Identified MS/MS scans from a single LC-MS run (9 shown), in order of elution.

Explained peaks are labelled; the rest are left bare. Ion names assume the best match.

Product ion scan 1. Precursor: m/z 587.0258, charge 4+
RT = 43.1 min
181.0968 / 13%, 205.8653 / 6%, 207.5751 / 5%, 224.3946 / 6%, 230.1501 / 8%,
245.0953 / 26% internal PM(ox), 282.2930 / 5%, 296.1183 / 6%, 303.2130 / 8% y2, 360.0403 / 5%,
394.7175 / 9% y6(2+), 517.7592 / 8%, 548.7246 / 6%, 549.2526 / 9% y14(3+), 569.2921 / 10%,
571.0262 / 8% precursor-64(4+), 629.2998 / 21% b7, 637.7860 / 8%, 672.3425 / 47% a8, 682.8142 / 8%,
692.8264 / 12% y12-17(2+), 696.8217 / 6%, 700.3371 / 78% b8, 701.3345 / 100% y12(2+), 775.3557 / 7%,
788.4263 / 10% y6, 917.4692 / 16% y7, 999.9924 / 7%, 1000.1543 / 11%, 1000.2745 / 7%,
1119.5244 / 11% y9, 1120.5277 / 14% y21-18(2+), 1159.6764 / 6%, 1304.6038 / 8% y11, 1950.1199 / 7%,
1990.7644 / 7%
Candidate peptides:
* SRPSGGSAPM(ox)PGQSDEDEQIRK 90%
Formula: C93H153N31O38S
Monoisotopic mass: 2344.0714 Da
Share of listed intensity explained: 71%
Order not shown by the fragments: S1-S7, P9-M10, G12-Q13, S14-D15, D17-I20, R21-K22

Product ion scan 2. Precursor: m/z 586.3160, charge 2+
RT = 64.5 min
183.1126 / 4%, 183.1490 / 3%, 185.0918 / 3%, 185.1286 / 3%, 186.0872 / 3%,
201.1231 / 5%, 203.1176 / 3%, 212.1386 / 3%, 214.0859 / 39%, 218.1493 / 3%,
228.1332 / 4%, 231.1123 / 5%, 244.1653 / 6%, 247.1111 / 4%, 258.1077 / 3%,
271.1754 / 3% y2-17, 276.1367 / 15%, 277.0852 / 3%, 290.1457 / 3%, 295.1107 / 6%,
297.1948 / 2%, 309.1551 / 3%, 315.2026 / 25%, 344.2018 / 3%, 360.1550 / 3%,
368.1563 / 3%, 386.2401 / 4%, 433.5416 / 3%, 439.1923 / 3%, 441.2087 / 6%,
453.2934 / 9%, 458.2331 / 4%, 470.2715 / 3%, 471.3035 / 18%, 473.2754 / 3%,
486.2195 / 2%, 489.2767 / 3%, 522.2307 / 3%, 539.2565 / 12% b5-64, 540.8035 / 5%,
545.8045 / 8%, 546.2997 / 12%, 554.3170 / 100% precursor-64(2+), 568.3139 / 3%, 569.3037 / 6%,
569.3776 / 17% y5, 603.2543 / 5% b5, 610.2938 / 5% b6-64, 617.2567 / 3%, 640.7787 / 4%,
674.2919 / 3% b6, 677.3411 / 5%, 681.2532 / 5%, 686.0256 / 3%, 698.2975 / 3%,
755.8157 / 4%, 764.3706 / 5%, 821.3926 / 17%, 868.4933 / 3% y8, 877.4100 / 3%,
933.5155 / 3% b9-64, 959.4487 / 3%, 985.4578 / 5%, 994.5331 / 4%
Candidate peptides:
* RM(ox)SPDAPIIR 90%
Formula: C49H86N16O15S
Monoisotopic mass: 1170.6179 Da
Share of listed intensity explained: 32%
Order not shown by the fragments: R1-M2, S3-D5, P7-R10
Likely co-fragmented peptide: NAYGSMGGGSLR, 2+, precursor 585.27. Ions: b2 186.0872, y5 489.2767, y6 546.2997, y7 677.3411, y8 764.3706, y9 821.3926

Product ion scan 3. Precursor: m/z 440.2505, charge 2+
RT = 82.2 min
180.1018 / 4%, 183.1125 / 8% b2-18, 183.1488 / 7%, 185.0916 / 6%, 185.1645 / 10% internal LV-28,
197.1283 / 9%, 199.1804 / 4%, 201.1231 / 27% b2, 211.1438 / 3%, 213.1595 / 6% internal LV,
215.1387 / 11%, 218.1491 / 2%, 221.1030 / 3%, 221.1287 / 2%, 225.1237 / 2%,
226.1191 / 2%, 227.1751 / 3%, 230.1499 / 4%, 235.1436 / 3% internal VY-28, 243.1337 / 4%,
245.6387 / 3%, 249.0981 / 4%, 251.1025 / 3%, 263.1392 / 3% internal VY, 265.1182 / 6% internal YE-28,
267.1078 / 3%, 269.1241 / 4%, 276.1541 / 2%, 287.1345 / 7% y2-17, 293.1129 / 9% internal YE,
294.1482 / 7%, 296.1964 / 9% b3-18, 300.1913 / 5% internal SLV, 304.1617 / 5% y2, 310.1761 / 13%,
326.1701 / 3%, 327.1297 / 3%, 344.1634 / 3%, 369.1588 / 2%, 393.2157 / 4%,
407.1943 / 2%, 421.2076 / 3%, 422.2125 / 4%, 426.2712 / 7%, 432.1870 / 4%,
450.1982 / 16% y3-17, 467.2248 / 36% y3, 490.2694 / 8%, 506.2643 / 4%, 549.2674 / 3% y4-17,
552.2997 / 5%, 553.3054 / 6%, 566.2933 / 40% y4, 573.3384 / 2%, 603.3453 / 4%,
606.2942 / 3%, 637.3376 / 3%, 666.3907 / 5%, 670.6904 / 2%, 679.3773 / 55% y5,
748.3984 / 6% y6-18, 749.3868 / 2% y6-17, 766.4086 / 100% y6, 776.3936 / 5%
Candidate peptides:
* ISLVYER 99%
Formula: C40H66N10O12
Monoisotopic mass: 878.4862 Da
Share of listed intensity explained: 66%
Order not shown by the fragments: E6-R7

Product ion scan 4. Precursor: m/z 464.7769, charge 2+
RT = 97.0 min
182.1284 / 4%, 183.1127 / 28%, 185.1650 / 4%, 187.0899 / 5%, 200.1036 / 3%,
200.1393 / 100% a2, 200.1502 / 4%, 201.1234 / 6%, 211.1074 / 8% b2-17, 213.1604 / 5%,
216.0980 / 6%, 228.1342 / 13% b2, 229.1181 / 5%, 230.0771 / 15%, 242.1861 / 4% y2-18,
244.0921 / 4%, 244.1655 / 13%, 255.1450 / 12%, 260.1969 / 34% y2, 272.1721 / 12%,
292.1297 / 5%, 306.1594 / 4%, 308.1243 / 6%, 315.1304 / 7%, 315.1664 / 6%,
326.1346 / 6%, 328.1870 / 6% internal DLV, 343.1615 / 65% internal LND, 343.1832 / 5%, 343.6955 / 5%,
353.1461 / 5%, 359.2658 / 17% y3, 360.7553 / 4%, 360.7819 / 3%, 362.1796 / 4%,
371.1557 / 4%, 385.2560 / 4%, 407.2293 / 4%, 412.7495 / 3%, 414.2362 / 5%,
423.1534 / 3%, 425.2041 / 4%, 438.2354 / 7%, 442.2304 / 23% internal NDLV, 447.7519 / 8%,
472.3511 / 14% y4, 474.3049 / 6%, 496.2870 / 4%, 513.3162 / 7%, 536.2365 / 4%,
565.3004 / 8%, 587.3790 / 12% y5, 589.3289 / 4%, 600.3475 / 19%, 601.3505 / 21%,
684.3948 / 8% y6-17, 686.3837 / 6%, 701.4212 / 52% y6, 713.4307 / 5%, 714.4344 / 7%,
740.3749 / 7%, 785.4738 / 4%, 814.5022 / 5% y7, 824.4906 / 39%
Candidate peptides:
* NLNDLVIK 99%
Formula: C41H73N11O13
Monoisotopic mass: 927.5389 Da
Share of listed intensity explained: 49%
Order not shown by the fragments: I7-K8

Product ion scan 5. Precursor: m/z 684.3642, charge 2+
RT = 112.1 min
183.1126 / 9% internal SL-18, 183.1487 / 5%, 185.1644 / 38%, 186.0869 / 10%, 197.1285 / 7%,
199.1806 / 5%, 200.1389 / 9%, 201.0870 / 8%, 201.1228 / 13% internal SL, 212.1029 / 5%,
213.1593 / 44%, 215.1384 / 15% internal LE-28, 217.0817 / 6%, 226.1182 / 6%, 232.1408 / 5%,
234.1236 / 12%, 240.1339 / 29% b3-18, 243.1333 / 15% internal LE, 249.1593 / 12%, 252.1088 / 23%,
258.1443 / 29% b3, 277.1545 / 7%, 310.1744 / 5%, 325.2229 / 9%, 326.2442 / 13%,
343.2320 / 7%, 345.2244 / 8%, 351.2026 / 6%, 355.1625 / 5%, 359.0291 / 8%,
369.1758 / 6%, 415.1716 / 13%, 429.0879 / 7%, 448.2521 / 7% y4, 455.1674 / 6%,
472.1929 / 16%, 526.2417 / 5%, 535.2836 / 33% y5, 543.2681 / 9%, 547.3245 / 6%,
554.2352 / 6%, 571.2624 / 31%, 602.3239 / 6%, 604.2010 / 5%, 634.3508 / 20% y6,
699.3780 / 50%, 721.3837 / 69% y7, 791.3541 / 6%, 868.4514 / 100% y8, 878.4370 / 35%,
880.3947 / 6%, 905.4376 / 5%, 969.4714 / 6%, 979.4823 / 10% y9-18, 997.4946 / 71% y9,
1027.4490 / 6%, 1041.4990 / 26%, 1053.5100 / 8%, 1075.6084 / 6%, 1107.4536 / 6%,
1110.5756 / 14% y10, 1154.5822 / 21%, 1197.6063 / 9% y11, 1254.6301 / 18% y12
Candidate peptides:
* LGSLEFSVSATTR 99%
Formula: C59H98N16O21
Monoisotopic mass: 1366.7092 Da
Share of listed intensity explained: 45%
Order not shown by the fragments: A10-R13

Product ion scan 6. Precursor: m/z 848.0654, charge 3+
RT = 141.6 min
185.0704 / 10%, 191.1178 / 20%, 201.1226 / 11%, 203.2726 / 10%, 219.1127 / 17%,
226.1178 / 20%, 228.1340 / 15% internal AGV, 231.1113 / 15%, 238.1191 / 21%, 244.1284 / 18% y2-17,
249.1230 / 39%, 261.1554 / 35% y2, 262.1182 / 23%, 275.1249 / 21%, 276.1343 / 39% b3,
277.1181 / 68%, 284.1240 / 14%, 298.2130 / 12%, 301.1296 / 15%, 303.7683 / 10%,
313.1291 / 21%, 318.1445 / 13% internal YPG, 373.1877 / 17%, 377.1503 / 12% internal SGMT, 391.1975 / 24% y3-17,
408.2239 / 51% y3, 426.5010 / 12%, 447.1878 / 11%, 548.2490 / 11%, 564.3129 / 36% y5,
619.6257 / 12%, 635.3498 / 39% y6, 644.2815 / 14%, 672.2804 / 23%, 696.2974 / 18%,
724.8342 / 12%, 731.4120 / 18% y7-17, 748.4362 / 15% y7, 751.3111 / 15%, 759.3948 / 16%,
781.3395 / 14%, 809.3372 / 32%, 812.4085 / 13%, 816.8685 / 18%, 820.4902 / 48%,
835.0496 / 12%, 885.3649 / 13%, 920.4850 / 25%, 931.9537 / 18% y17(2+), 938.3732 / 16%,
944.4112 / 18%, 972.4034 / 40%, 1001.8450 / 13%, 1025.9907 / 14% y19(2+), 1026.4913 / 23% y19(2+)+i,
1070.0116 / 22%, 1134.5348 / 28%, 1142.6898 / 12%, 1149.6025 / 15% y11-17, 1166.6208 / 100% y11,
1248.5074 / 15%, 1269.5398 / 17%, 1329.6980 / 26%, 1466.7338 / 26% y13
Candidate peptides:
* GAFESGMTSAHHYPGTYLAGVFNK 90%
Formula: C115H164N30O34S
Monoisotopic mass: 2541.1747 Da
Share of listed intensity explained: 36%
Order not shown by the fragments: G1-F3, E4-S5, G6-M7, T8-H11, H12-Y13, P14-Y17, G20-V21, N23-K24

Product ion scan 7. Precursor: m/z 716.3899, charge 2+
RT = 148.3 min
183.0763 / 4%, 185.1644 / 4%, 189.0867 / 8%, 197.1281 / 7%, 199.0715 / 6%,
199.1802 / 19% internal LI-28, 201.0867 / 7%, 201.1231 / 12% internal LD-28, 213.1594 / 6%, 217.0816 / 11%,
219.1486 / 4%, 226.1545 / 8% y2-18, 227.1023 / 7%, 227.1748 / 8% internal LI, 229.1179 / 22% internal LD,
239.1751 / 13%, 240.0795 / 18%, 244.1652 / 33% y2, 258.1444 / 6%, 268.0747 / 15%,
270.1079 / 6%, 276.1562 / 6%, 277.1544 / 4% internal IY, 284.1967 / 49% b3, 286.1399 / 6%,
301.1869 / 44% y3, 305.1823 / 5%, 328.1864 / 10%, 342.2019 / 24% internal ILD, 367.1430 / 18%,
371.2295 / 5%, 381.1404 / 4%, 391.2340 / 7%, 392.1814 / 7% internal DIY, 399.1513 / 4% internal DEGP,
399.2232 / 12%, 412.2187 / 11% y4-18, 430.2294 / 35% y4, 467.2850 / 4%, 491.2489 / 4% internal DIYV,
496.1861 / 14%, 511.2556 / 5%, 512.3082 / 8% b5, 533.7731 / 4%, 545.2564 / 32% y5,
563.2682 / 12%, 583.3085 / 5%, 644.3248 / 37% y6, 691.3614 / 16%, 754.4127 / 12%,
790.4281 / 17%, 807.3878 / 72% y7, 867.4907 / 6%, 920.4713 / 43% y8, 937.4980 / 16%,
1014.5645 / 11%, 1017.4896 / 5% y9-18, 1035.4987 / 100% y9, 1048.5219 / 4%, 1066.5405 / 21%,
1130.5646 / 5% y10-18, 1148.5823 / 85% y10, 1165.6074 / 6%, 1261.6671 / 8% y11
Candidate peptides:
* GLILDIYVDEGPK 99%
Formula: C66H106N14O21
Monoisotopic mass: 1430.7657 Da
Share of listed intensity explained: 66%
Order not shown by the fragments: G1-L2, P12-K13

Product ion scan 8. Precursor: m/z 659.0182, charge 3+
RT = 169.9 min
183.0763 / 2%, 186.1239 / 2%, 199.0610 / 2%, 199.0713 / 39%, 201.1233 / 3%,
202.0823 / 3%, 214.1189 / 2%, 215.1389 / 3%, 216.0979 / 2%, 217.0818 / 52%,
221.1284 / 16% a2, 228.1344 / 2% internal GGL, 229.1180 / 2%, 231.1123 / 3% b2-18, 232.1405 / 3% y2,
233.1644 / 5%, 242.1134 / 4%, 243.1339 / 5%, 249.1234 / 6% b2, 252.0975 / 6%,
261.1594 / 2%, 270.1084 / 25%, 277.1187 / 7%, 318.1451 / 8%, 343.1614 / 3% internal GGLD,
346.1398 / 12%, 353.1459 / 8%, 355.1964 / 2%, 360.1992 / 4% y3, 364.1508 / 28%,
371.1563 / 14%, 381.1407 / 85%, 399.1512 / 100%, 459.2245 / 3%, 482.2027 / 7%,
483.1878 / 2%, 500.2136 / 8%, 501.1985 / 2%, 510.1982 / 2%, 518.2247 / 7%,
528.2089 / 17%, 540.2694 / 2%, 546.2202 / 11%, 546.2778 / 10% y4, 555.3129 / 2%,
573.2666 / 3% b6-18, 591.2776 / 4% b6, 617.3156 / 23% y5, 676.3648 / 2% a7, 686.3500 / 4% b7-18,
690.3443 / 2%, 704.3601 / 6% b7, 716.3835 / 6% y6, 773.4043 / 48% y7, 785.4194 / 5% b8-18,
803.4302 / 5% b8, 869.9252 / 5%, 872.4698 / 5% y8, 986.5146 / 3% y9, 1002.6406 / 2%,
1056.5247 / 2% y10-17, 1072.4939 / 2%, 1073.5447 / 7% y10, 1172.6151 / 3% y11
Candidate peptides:
* TFGGLDIVVSNVGVAWQGR 99%
Formula: C89H139N25O26
Monoisotopic mass: 1974.0323 Da
Share of listed intensity explained: 26%
Order not shown by the fragments: T1-F2, G3-D6, G18-R19

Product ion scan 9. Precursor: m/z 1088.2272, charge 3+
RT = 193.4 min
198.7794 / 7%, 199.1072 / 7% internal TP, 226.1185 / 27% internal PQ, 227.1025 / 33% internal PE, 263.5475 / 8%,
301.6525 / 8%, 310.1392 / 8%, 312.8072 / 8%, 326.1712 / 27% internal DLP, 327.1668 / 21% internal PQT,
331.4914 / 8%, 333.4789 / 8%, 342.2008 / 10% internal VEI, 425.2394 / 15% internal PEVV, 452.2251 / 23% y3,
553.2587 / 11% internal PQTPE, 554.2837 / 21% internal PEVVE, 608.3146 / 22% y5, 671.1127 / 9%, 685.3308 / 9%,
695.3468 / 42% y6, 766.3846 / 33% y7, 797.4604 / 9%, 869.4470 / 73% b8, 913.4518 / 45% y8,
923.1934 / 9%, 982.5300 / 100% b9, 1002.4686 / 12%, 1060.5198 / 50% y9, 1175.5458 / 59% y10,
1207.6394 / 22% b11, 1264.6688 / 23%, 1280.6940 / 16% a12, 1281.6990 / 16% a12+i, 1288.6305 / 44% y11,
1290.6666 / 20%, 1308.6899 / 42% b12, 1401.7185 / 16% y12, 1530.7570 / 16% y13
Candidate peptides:
* ALEAVRNDLPQTPEVVEILDFFASGVYNR 99%
Formula: C147H228N38O46
Monoisotopic mass: 3261.6670 Da
Share of listed intensity explained: 84%
Order not shown by the fragments: A1-D8, P10-Q11, P13-V16, G25-V26, Y27-R29

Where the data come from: Taxonomy: Chlorobaculum tepidum TLS. Conditions of this sample: material: whole cell lysate; time: 20 hours post incubation. The proteins had been digested by trypsin. The technique used to fragment the peptides was HCD.